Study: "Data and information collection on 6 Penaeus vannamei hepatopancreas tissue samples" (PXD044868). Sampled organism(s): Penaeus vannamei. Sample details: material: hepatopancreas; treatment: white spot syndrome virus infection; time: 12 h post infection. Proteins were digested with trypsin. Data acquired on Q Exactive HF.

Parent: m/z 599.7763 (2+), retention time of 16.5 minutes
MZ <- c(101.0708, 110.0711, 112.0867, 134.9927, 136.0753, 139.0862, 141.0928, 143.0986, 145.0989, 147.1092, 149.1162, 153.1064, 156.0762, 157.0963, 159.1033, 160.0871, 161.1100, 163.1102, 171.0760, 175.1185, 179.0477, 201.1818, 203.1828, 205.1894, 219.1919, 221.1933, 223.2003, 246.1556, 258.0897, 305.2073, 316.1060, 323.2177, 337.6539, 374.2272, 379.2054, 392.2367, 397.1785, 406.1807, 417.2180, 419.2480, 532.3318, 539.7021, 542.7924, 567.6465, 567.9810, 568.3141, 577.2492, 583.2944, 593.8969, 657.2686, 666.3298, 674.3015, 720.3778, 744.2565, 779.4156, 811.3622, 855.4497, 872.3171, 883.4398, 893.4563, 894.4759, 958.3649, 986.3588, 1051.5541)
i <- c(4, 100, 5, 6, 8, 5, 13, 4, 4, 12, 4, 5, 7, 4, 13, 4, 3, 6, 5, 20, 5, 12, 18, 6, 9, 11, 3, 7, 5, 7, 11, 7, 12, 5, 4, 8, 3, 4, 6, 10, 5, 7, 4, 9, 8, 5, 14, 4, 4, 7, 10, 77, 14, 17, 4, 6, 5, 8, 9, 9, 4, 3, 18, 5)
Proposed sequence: no confident match